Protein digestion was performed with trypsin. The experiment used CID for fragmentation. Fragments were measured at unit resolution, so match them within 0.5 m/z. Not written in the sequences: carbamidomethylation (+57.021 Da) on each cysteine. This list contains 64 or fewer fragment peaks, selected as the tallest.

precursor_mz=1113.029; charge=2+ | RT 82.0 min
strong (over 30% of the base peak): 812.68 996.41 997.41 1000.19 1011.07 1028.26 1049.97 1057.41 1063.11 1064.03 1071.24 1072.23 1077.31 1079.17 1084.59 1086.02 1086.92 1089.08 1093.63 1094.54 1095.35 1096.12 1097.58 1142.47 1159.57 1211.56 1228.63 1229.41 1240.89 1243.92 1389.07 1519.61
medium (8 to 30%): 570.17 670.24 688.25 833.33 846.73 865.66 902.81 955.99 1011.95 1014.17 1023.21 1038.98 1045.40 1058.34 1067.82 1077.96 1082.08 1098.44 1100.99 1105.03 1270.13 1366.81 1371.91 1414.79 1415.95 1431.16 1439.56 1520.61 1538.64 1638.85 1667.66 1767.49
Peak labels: 570.17 = y4 | 996.41 = y8 | 1097.58 = y9 | 1228.63 = y10 | 1519.61 = y12 | 688.25 = b7-18 | 1638.85 = b15-17 | 1211.56 = b11-18 or y10-17 | 1098.44 = y9 isotope | 1520.61 = y12 isotope
First choice: STGISLFYQMTPESLEMYK
Reliability: high
Theoretical neutral mass: 2224.0432 Da; Explained intensity: 19%; Bond coverage: 5 of 18; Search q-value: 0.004; Neutral mass: 2224.043 Da; Order taken from the database: S1-F7, Y8-Q9, P12-L15, E16-K19